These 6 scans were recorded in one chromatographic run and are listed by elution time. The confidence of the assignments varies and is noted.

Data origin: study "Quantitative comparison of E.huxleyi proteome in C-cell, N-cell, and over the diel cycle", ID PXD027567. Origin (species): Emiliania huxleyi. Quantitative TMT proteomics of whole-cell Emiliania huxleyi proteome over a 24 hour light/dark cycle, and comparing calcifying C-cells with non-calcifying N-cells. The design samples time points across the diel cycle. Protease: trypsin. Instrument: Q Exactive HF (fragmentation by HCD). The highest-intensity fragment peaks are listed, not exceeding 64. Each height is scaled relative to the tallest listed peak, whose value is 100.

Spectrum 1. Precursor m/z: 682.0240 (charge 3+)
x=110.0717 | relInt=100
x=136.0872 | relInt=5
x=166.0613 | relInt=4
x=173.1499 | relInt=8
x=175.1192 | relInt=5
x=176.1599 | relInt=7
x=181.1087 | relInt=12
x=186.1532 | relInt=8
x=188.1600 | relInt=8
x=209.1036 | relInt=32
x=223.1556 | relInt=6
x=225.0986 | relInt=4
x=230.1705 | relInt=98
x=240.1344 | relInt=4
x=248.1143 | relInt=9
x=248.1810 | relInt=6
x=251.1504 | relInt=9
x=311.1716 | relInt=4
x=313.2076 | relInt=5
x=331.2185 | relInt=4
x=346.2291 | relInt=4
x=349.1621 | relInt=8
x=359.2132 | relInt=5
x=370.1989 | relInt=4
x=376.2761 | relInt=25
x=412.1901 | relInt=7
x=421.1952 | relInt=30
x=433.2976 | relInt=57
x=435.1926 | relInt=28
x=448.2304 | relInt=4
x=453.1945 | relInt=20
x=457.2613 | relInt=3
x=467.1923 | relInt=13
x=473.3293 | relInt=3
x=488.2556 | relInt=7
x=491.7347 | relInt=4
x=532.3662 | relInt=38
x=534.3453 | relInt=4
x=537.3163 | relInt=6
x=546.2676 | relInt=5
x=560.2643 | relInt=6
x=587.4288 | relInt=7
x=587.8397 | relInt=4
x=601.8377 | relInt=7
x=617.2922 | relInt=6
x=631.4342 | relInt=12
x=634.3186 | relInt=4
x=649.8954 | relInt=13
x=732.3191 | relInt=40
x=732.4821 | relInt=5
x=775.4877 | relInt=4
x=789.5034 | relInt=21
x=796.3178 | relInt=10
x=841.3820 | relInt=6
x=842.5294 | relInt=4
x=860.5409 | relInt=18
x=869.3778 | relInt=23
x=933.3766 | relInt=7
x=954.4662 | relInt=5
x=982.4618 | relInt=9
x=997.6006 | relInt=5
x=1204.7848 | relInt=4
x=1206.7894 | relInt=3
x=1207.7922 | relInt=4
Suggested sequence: [TMT6plex]-M[Oxidation]SGC[Carbamidomethyl]DHIHAGTVVGK[TMT6plex] with an M+1 precursor (near certain, 99%)
Explained peaks:
x=110.0717 | relInt=100 | id=immonium H
x=136.0872 | relInt=5 | id=?
x=166.0613 | relInt=4 | id=?
x=173.1499 | relInt=8 | id=?
x=175.1192 | relInt=5 | id=?
x=176.1599 | relInt=7 | id=?
x=181.1087 | relInt=12 | id=?
x=186.1532 | relInt=8 | id=?
x=188.1600 | relInt=8 | id=?
x=209.1036 | relInt=32 | id=?
x=223.1556 | relInt=6 | id=?
x=225.0986 | relInt=4 | id=?
x=230.1705 | relInt=98 | id=intact tag
x=240.1344 | relInt=4 | id=?
x=248.1143 | relInt=9 | id=?
x=248.1810 | relInt=6 | id=?
x=251.1504 | relInt=9 | id=?
x=311.1716 | relInt=4 | id=?
x=313.2076 | relInt=5 | id=?
x=331.2185 | relInt=4 | id=?
x=346.2291 | relInt=4 | id=?
x=349.1621 | relInt=8 | id=?
x=359.2132 | relInt=5 | id=?
x=370.1989 | relInt=4 | id=?
x=376.2761 | relInt=25 | id=y1
x=412.1901 | relInt=7 | id=?
x=421.1952 | relInt=30 | id=?
x=433.2976 | relInt=57 | id=y2
x=435.1926 | relInt=28 | id=?
x=448.2304 | relInt=4 | id=?
x=453.1945 | relInt=20 | id=?
x=457.2613 | relInt=3 | id=b3-CH4SO
x=467.1923 | relInt=13 | id=b6^2+
x=473.3293 | relInt=3 | id=?
x=488.2556 | relInt=7 | id=?
x=491.7347 | relInt=4 | id=?
x=532.3662 | relInt=38 | id=y3
x=534.3453 | relInt=4 | id=?
x=537.3163 | relInt=6 | id=?
x=546.2676 | relInt=5 | id=?
x=560.2643 | relInt=6 | id=?
x=587.4288 | relInt=7 | id=?
x=587.8397 | relInt=4 | id=?
x=601.8377 | relInt=7 | id=?
x=617.2922 | relInt=6 | id=b4-CH4SO
x=631.4342 | relInt=12 | id=y4
x=634.3186 | relInt=4 | id=?
x=649.8954 | relInt=13 | id=?
x=732.3191 | relInt=40 | id=b5-CH4SO
x=732.4821 | relInt=5 | id=y5
x=775.4877 | relInt=4 | id=?
x=789.5034 | relInt=21 | id=y6
x=796.3178 | relInt=10 | id=b5
x=841.3820 | relInt=6 | id=?
x=842.5294 | relInt=4 | id=y7-H2O
x=860.5409 | relInt=18 | id=y7
x=869.3778 | relInt=23 | id=b6-CH4SO
x=933.3766 | relInt=7 | id=b6
x=954.4662 | relInt=5 | id=?
x=982.4618 | relInt=9 | id=b7-CH4SO
x=997.6006 | relInt=5 | id=y8
x=1204.7848 | relInt=4 | id=?
x=1206.7894 | relInt=3 | id=?
x=1207.7922 | relInt=4 | id=?

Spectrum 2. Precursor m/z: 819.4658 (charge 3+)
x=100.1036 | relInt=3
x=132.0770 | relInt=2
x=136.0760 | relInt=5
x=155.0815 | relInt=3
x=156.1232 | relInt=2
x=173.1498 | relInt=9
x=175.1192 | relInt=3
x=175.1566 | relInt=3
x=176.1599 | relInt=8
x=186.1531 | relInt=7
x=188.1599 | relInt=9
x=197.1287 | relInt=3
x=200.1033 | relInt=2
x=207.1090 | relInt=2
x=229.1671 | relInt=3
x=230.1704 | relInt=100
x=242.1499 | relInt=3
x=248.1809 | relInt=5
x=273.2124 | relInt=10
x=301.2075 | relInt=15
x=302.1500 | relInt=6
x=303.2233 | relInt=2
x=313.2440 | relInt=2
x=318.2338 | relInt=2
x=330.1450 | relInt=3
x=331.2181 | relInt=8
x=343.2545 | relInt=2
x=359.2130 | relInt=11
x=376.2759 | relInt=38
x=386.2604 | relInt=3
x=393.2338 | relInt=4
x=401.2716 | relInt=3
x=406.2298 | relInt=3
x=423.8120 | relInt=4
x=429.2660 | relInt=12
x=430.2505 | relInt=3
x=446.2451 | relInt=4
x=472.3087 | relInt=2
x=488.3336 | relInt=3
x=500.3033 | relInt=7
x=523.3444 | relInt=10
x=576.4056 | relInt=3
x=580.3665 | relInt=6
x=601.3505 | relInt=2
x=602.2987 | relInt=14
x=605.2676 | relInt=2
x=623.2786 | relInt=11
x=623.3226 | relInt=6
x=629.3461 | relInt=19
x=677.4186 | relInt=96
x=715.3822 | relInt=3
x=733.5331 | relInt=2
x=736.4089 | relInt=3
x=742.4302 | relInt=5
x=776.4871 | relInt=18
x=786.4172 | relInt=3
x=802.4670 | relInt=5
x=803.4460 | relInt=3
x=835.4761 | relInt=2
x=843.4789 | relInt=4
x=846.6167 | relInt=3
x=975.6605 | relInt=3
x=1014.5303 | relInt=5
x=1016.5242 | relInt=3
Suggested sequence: [TMT6plex]-AQAEITSEQYEEIK[TMT6plex]K[TMT6plex] with an M+2 precursor (near certain, 99%)
Explained peaks:
x=100.1036 | relInt=3 | id=?
x=132.0770 | relInt=2 | id=?
x=136.0760 | relInt=5 | id=immonium Y
x=155.0815 | relInt=3 | id=?
x=156.1232 | relInt=2 | id=?
x=173.1498 | relInt=9 | id=?
x=175.1192 | relInt=3 | id=?
x=175.1566 | relInt=3 | id=?
x=176.1599 | relInt=8 | id=?
x=186.1531 | relInt=7 | id=?
x=188.1599 | relInt=9 | id=?
x=197.1287 | relInt=3 | id=?
x=200.1033 | relInt=2 | id=?
x=207.1090 | relInt=2 | id=?
x=229.1671 | relInt=3 | id=?
x=230.1704 | relInt=100 | id=intact tag
x=242.1499 | relInt=3 | id=?
x=248.1809 | relInt=5 | id=?
x=273.2124 | relInt=10 | id=a1
x=301.2075 | relInt=15 | id=b1
x=302.1500 | relInt=6 | id=?
x=303.2233 | relInt=2 | id=?
x=313.2440 | relInt=2 | id=?
x=318.2338 | relInt=2 | id=?
x=330.1450 | relInt=3 | id=?
x=331.2181 | relInt=8 | id=?
x=343.2545 | relInt=2 | id=?
x=359.2130 | relInt=11 | id=?
x=376.2759 | relInt=38 | id=y1
x=386.2604 | relInt=3 | id=?
x=393.2338 | relInt=4 | id=?
x=401.2716 | relInt=3 | id=a2
x=406.2298 | relInt=3 | id=?
x=423.8120 | relInt=4 | id=y3^2+
x=429.2660 | relInt=12 | id=b2
x=430.2505 | relInt=3 | id=?
x=446.2451 | relInt=4 | id=?
x=472.3087 | relInt=2 | id=a3
x=488.3336 | relInt=3 | id=y4^2+
x=500.3033 | relInt=7 | id=b3
x=523.3444 | relInt=10 | id=?
x=576.4056 | relInt=3 | id=?
x=580.3665 | relInt=6 | id=?
x=601.3505 | relInt=2 | id=a4
x=602.2987 | relInt=14 | id=?
x=605.2676 | relInt=2 | id=?
x=623.2786 | relInt=11 | id=?
x=623.3226 | relInt=6 | id=?
x=629.3461 | relInt=19 | id=b4
x=677.4186 | relInt=96 | id=?
x=715.3822 | relInt=3 | id=?
x=733.5331 | relInt=2 | id=y2
x=736.4089 | relInt=3 | id=?
x=742.4302 | relInt=5 | id=b5
x=776.4871 | relInt=18 | id=?
x=786.4172 | relInt=3 | id=?
x=802.4670 | relInt=5 | id=?
x=803.4460 | relInt=3 | id=?
x=835.4761 | relInt=2 | id=?
x=843.4789 | relInt=4 | id=b6
x=846.6167 | relInt=3 | id=y3
x=975.6605 | relInt=3 | id=y4
x=1014.5303 | relInt=5 | id=?
x=1016.5242 | relInt=3 | id=?

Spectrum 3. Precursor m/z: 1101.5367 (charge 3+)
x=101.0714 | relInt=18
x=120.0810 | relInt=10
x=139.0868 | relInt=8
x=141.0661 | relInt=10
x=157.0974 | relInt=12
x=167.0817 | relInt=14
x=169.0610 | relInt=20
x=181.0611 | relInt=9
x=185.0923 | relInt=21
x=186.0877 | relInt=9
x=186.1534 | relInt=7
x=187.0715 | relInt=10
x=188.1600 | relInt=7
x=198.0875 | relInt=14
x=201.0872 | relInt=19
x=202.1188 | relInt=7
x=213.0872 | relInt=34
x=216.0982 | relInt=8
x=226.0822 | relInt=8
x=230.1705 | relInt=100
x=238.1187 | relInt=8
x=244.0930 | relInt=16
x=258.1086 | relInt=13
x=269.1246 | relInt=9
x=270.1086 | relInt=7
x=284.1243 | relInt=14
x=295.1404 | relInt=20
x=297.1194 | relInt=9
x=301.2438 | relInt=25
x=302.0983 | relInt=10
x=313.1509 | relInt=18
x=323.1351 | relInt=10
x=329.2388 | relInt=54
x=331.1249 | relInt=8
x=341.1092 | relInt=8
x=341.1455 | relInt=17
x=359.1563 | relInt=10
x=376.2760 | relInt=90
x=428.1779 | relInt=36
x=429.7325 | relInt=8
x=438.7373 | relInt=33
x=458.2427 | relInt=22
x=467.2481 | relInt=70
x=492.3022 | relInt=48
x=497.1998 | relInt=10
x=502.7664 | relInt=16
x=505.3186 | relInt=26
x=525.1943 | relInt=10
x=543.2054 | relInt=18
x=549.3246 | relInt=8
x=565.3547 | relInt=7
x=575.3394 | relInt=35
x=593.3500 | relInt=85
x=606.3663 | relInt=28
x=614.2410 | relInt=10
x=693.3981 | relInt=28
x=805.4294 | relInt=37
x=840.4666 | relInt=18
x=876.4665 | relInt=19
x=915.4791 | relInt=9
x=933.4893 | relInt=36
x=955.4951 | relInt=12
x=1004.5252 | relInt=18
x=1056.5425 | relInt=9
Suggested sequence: [TMT6plex]-VYTPDAGAEGGAAPSQDDAIETDFSTEK[TMT6plex] with an M+2 precursor (near certain, 99%)
Explained peaks:
x=101.0714 | relInt=18 | id=immonium Q
x=120.0810 | relInt=10 | id=immonium F
x=139.0868 | relInt=8 | id=?
x=141.0661 | relInt=10 | id=?
x=157.0974 | relInt=12 | id=internal PS-CO
x=167.0817 | relInt=14 | id=internal PS-H2O
x=169.0610 | relInt=20 | id=?
x=181.0611 | relInt=9 | id=?
x=185.0923 | relInt=21 | id=internal PS
x=186.0877 | relInt=9 | id=internal GGA
x=186.1534 | relInt=7 | id=?
x=187.0715 | relInt=10 | id=internal DA
x=188.1600 | relInt=7 | id=?
x=198.0875 | relInt=14 | id=internal SQ-H2O
x=201.0872 | relInt=19 | id=internal AE
x=202.1188 | relInt=7 | id=?
x=213.0872 | relInt=34 | id=internal PD
x=216.0982 | relInt=8 | id=internal SQ
x=226.0822 | relInt=8 | id=?
x=230.1705 | relInt=100 | id=intact tag
x=238.1187 | relInt=8 | id=?
x=244.0930 | relInt=16 | id=internal QD
x=258.1086 | relInt=13 | id=internal GAE
x=269.1246 | relInt=9 | id=?
x=270.1086 | relInt=7 | id=?
x=284.1243 | relInt=14 | id=internal PDA
x=295.1404 | relInt=20 | id=internal PSQ-H2O
x=297.1194 | relInt=9 | id=?
x=301.2438 | relInt=25 | id=a1
x=302.0983 | relInt=10 | id=internal DDA
x=313.1509 | relInt=18 | id=internal PSQ
x=323.1351 | relInt=10 | id=?
x=329.2388 | relInt=54 | id=b1
x=331.1249 | relInt=8 | id=internal SQD
x=341.1092 | relInt=8 | id=?
x=341.1455 | relInt=17 | id=internal PDAG
x=359.1563 | relInt=10 | id=?
x=376.2760 | relInt=90 | id=y1
x=428.1779 | relInt=36 | id=internal PSQD
x=429.7325 | relInt=8 | id=?
x=438.7373 | relInt=33 | id=?
x=458.2427 | relInt=22 | id=?
x=467.2481 | relInt=70 | id=?
x=492.3022 | relInt=48 | id=b2
x=497.1998 | relInt=10 | id=?
x=502.7664 | relInt=16 | id=?
x=505.3186 | relInt=26 | id=y2
x=525.1943 | relInt=10 | id=?
x=543.2054 | relInt=18 | id=internal PSQDD
x=549.3246 | relInt=8 | id=?
x=565.3547 | relInt=7 | id=a3
x=575.3394 | relInt=35 | id=b3-H2O
x=593.3500 | relInt=85 | id=b3
x=606.3663 | relInt=28 | id=y3
x=614.2410 | relInt=10 | id=internal PSQDDA
x=693.3981 | relInt=28 | id=y4
x=805.4294 | relInt=37 | id=b5
x=840.4666 | relInt=18 | id=y5
x=876.4665 | relInt=19 | id=b6
x=915.4791 | relInt=9 | id=b7-H2O
x=933.4893 | relInt=36 | id=b7
x=955.4951 | relInt=12 | id=y6
x=1004.5252 | relInt=18 | id=b8
x=1056.5425 | relInt=9 | id=y7

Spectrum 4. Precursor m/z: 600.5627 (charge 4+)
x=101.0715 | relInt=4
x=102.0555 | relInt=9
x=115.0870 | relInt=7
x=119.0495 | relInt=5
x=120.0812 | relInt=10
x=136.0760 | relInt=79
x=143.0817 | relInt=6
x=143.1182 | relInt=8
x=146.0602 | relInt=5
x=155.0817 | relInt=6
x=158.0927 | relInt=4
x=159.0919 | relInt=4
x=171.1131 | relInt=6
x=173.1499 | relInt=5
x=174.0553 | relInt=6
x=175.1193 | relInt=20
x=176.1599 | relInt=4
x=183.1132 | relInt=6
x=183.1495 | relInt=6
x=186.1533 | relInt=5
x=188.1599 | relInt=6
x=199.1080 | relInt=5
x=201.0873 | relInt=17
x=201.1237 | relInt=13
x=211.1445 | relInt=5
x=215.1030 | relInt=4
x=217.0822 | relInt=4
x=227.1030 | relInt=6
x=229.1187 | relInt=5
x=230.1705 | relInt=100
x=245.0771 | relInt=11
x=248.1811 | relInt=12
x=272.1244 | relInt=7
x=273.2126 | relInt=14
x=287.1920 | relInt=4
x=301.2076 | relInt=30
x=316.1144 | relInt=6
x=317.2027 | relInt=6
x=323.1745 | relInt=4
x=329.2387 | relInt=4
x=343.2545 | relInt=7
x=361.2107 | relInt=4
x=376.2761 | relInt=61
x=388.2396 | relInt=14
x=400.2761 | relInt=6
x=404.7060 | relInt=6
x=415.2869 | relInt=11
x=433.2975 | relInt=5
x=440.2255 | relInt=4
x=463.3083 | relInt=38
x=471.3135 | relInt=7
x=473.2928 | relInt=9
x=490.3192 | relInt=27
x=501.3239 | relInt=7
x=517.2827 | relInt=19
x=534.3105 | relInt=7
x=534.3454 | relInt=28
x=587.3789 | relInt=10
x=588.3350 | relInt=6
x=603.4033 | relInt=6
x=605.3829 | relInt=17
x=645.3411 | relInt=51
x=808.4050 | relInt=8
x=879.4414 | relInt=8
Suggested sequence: [TMT6plex]-SAEQYAVDEAEAAEVAASK[TMT6plex] with an M+2 precursor (near certain, 99%)
Explained peaks:
x=101.0715 | relInt=4 | id=immonium Q
x=102.0555 | relInt=9 | id=immonium E
x=115.0870 | relInt=7 | id=internal AA-CO
x=119.0495 | relInt=5 | id=?
x=120.0812 | relInt=10 | id=?
x=136.0760 | relInt=79 | id=immonium Y
x=143.0817 | relInt=6 | id=internal AA
x=143.1182 | relInt=8 | id=internal AV-CO
x=146.0602 | relInt=5 | id=?
x=155.0817 | relInt=6 | id=?
x=158.0927 | relInt=4 | id=?
x=159.0919 | relInt=4 | id=?
x=171.1131 | relInt=6 | id=internal AV
x=173.1499 | relInt=5 | id=?
x=174.0553 | relInt=6 | id=?
x=175.1193 | relInt=20 | id=?
x=176.1599 | relInt=4 | id=?
x=183.1132 | relInt=6 | id=?
x=183.1495 | relInt=6 | id=?
x=186.1533 | relInt=5 | id=?
x=188.1599 | relInt=6 | id=?
x=199.1080 | relInt=5 | id=?
x=201.0873 | relInt=17 | id=internal AE
x=201.1237 | relInt=13 | id=internal EV-CO
x=211.1445 | relInt=5 | id=?
x=215.1030 | relInt=4 | id=internal VD
x=217.0822 | relInt=4 | id=internal DE-CO
x=227.1030 | relInt=6 | id=?
x=229.1187 | relInt=5 | id=internal EV
x=230.1705 | relInt=100 | id=intact tag
x=245.0771 | relInt=11 | id=internal DE
x=248.1811 | relInt=12 | id=?
x=272.1244 | relInt=7 | id=internal AEA
x=273.2126 | relInt=14 | id=?
x=287.1920 | relInt=4 | id=?
x=301.2076 | relInt=30 | id=?
x=316.1144 | relInt=6 | id=internal DEA
x=317.2027 | relInt=6 | id=b1
x=323.1745 | relInt=4 | id=?
x=329.2387 | relInt=4 | id=?
x=343.2545 | relInt=7 | id=?
x=361.2107 | relInt=4 | id=?
x=376.2761 | relInt=61 | id=y1
x=388.2396 | relInt=14 | id=b2
x=400.2761 | relInt=6 | id=?
x=404.7060 | relInt=6 | id=?
x=415.2869 | relInt=11 | id=?
x=433.2975 | relInt=5 | id=?
x=440.2255 | relInt=4 | id=?
x=463.3083 | relInt=38 | id=y2
x=471.3135 | relInt=7 | id=?
x=473.2928 | relInt=9 | id=?
x=490.3192 | relInt=27 | id=?
x=501.3239 | relInt=7 | id=?
x=517.2827 | relInt=19 | id=b3
x=534.3105 | relInt=7 | id=?
x=534.3454 | relInt=28 | id=y3
x=587.3789 | relInt=10 | id=?
x=588.3350 | relInt=6 | id=?
x=603.4033 | relInt=6 | id=?
x=605.3829 | relInt=17 | id=y4
x=645.3411 | relInt=51 | id=b4
x=808.4050 | relInt=8 | id=b5
x=879.4414 | relInt=8 | id=b6

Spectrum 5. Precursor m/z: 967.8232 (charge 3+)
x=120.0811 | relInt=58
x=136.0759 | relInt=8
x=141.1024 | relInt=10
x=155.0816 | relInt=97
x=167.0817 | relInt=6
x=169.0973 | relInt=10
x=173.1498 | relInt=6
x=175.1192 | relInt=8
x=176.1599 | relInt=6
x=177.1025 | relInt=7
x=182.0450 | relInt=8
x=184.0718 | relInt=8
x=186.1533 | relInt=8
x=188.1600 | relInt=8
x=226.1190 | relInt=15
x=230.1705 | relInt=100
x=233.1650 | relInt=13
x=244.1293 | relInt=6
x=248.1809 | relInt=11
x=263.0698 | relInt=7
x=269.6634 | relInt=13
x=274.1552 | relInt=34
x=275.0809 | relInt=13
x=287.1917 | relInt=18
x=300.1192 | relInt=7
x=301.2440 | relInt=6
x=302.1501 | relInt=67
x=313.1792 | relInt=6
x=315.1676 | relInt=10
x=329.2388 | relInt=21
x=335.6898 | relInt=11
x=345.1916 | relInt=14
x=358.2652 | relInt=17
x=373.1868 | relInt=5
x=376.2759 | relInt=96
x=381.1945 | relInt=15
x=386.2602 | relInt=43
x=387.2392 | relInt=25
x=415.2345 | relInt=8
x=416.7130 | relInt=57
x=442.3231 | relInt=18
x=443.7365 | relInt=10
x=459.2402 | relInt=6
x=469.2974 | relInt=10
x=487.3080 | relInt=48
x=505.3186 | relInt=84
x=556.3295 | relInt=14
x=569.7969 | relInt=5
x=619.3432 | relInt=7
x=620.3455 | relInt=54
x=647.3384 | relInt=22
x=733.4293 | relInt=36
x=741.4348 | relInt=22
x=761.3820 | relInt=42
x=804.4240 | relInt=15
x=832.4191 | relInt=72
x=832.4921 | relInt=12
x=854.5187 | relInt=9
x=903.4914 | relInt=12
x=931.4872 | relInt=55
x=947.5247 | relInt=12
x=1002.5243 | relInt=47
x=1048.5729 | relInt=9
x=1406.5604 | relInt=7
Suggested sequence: [TMT6plex]-GVTC[Carbamidomethyl]NAVAPGFISSDM[Oxidation]TDVLDEK[TMT6plex] with an M+1 precursor (likely, 75%); [TMT6plex]-GVTC[Carbamidomethyl]NAVAP[Oxidation]GFISSDMTDVLDEK[TMT6plex] with an M+1 precursor (long shot, 20%)
Explained peaks under the best match:
x=120.0811 | relInt=58 | id=immonium F
x=136.0759 | relInt=8 | id=?
x=141.1024 | relInt=10 | id=internal AP-CO
x=155.0816 | relInt=97 | id=internal PG
x=167.0817 | relInt=6 | id=?
x=169.0973 | relInt=10 | id=internal AP
x=173.1498 | relInt=6 | id=?
x=175.1192 | relInt=8 | id=?
x=176.1599 | relInt=6 | id=?
x=177.1025 | relInt=7 | id=?
x=182.0450 | relInt=8 | id=?
x=184.0718 | relInt=8 | id=?
x=186.1533 | relInt=8 | id=?
x=188.1600 | relInt=8 | id=?
x=226.1190 | relInt=15 | id=internal APG
x=230.1705 | relInt=100 | id=intact tag
x=233.1650 | relInt=13 | id=?
x=244.1293 | relInt=6 | id=?
x=248.1809 | relInt=11 | id=?
x=263.0698 | relInt=7 | id=internal DM[Oxidation]
x=269.6634 | relInt=13 | id=?
x=274.1552 | relInt=34 | id=?
x=275.0809 | relInt=13 | id=internal C[Carbamidomethyl]N
x=287.1917 | relInt=18 | id=b1
x=300.1192 | relInt=7 | id=?
x=301.2440 | relInt=6 | id=?
x=302.1501 | relInt=67 | id=internal PGF
x=313.1792 | relInt=6 | id=?
x=315.1676 | relInt=10 | id=?
x=329.2388 | relInt=21 | id=?
x=335.6898 | relInt=11 | id=?
x=345.1916 | relInt=14 | id=?
x=358.2652 | relInt=17 | id=a2
x=373.1868 | relInt=5 | id=internal APGF
x=376.2759 | relInt=96 | id=y1
x=381.1945 | relInt=15 | id=?
x=386.2602 | relInt=43 | id=b2
x=387.2392 | relInt=25 | id=?
x=415.2345 | relInt=8 | id=internal PGFI
x=416.7130 | relInt=57 | id=?
x=442.3231 | relInt=18 | id=?
x=443.7365 | relInt=10 | id=?
x=459.2402 | relInt=6 | id=?
x=469.2974 | relInt=10 | id=b3-H2O
x=487.3080 | relInt=48 | id=b3
x=505.3186 | relInt=84 | id=y2
x=556.3295 | relInt=14 | id=?
x=569.7969 | relInt=5 | id=?
x=619.3432 | relInt=7 | id=a4
x=620.3455 | relInt=54 | id=y3
x=647.3384 | relInt=22 | id=b4
x=733.4293 | relInt=36 | id=y4
x=741.4348 | relInt=22 | id=?
x=761.3820 | relInt=42 | id=b5
x=804.4240 | relInt=15 | id=a6
x=832.4191 | relInt=72 | id=b6
x=832.4921 | relInt=12 | id=y5
x=854.5187 | relInt=9 | id=?
x=903.4914 | relInt=12 | id=a7
x=931.4872 | relInt=55 | id=b7
x=947.5247 | relInt=12 | id=y6
x=1002.5243 | relInt=47 | id=b8
x=1048.5729 | relInt=9 | id=y7
x=1406.5604 | relInt=7 | id=?

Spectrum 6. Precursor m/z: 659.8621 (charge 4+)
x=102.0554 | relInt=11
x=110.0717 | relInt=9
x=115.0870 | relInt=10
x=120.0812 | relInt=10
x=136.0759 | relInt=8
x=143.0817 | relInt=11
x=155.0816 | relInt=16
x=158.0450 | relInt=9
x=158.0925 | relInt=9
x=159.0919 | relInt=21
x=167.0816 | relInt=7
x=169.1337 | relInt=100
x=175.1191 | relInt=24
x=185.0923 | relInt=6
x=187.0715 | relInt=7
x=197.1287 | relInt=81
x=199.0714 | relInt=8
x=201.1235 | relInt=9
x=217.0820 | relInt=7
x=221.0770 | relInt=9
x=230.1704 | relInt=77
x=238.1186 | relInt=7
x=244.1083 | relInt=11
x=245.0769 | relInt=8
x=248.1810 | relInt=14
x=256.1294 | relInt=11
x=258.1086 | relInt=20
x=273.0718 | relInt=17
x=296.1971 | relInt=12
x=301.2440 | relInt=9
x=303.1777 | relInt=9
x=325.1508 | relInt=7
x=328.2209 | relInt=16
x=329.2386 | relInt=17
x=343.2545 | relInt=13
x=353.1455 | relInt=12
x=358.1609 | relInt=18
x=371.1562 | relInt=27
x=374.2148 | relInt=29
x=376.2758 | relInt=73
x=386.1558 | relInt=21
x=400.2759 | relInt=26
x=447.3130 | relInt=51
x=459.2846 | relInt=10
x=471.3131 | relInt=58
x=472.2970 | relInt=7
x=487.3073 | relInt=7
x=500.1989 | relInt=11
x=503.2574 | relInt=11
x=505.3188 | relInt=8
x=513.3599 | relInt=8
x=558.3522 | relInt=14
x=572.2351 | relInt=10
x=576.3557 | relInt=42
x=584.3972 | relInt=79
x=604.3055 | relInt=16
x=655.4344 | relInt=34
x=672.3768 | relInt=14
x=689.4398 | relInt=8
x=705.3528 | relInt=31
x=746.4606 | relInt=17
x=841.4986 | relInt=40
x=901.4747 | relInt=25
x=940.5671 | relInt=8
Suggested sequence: [TMT6plex]-VAAIAADVPVVPGTDEPVTTEAGAR with an M+1 precursor (near certain, 99%)
Explained peaks:
x=102.0554 | relInt=11 | id=immonium E
x=110.0717 | relInt=9 | id=?
x=115.0870 | relInt=10 | id=?
x=120.0812 | relInt=10 | id=?
x=136.0759 | relInt=8 | id=?
x=143.0817 | relInt=11 | id=?
x=155.0816 | relInt=16 | id=?
x=158.0450 | relInt=9 | id=?
x=158.0925 | relInt=9 | id=y1-NH3
x=159.0919 | relInt=21 | id=?
x=167.0816 | relInt=7 | id=?
x=169.1337 | relInt=100 | id=?
x=175.1191 | relInt=24 | id=y1
x=185.0923 | relInt=6 | id=?
x=187.0715 | relInt=7 | id=?
x=197.1287 | relInt=81 | id=?
x=199.0714 | relInt=8 | id=?
x=201.1235 | relInt=9 | id=?
x=217.0820 | relInt=7 | id=?
x=221.0770 | relInt=9 | id=?
x=230.1704 | relInt=77 | id=intact tag
x=238.1186 | relInt=7 | id=internal PGT-H2O
x=244.1083 | relInt=11 | id=?
x=245.0769 | relInt=8 | id=?
x=248.1810 | relInt=14 | id=?
x=256.1294 | relInt=11 | id=internal PGT
x=258.1086 | relInt=20 | id=internal AAD
x=273.0718 | relInt=17 | id=?
x=296.1971 | relInt=12 | id=internal VPV
x=301.2440 | relInt=9 | id=a1
x=303.1777 | relInt=9 | id=y3
x=325.1508 | relInt=7 | id=?
x=328.2209 | relInt=16 | id=?
x=329.2386 | relInt=17 | id=b1
x=343.2545 | relInt=13 | id=?
x=353.1455 | relInt=12 | id=?
x=358.1609 | relInt=18 | id=?
x=371.1562 | relInt=27 | id=internal PGTD
x=374.2148 | relInt=29 | id=y4
x=376.2758 | relInt=73 | id=?
x=386.1558 | relInt=21 | id=?
x=400.2759 | relInt=26 | id=b2
x=447.3130 | relInt=51 | id=?
x=459.2846 | relInt=10 | id=?
x=471.3131 | relInt=58 | id=b3
x=472.2970 | relInt=7 | id=?
x=487.3073 | relInt=7 | id=?
x=500.1989 | relInt=11 | id=internal PGTDE
x=503.2574 | relInt=11 | id=y5
x=505.3188 | relInt=8 | id=?
x=513.3599 | relInt=8 | id=?
x=558.3522 | relInt=14 | id=?
x=572.2351 | relInt=10 | id=?
x=576.3557 | relInt=42 | id=?
x=584.3972 | relInt=79 | id=b4
x=604.3055 | relInt=16 | id=y6
x=655.4344 | relInt=34 | id=b5
x=672.3768 | relInt=14 | id=?
x=689.4398 | relInt=8 | id=?
x=705.3528 | relInt=31 | id=y7
x=746.4606 | relInt=17 | id=?
x=841.4986 | relInt=40 | id=b7
x=901.4747 | relInt=25 | id=y9
x=940.5671 | relInt=8 | id=b8